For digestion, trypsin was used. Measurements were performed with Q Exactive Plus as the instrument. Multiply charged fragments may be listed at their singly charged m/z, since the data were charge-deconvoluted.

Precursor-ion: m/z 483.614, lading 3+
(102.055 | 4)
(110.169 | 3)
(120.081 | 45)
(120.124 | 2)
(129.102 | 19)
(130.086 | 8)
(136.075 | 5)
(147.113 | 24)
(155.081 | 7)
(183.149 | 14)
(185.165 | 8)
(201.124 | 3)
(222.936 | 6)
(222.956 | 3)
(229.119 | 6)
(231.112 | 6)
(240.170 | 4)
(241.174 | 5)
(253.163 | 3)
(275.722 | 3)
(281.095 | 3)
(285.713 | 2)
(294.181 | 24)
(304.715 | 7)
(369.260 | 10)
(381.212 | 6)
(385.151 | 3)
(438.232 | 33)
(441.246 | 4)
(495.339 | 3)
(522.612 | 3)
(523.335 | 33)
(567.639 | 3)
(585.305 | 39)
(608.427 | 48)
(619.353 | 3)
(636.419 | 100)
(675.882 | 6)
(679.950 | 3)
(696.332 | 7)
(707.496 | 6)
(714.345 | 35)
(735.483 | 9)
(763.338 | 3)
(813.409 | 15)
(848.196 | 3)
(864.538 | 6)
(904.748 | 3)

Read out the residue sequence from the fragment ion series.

Neutral mass 1447.820 Da (precursor m/z 483.614, 3+).

y series, reading in from the C-terminus, initial value water plus a proton (19.018):
y1 147.113: +128.095 = K
y2 294.181: +147.068 = F
y3 381.212: +87.031 = S
y4 438.232: +57.020 = G
y5 585.305: +147.073 = F
y6 714.345: +129.040 = E
y7 813.409: +99.064 = V
Final y -> MH+: 635.42 = an open gap

b fragments, read from the N-terminus, starting with one proton (1.007):
b ion 369.260: +368.253 = an open gap
b ion 523.335: +154.075 = a gap that fits G + P (order open)
b ion 636.419: +113.084 = L/I
b ion 735.483: +99.064 = V
b ion 864.538: +129.055 = E

Reading, N- to C-terminus: [gap 368.253][gap 154.075]LVEFGSFK (unresolved stretches are given as masses). Read L as L or I.

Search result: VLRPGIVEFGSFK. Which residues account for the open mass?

Gap 368.253 -> VLR (368.254)
Gap 154.075 -> PG (154.074)
Total: 1447.819 Da calculated, 1447.820 Da from the precursor.

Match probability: 99%
What each peak is: 102.055 (imm(E)); 120.081 (imm(F)); 129.102 (y1-H2O); 130.086 (y1-NH3); 147.113 (y1); 155.081 (int PG); 185.165 (a2); 201.124 (int VE-CO); 229.119 (int VE); 253.163 (b5-H2O++); 294.181 (y2); 369.260 (b3); 381.212 (y3); 438.232 (y4); 495.339 (a5); 523.335 (b5); 585.305 (y5); 608.427 (a6); 636.419 (b6); 696.332 (y6-H2O); 707.496 (a7); 714.345 (y6); 735.483 (b7); 813.409 (y7); 864.538 (b8)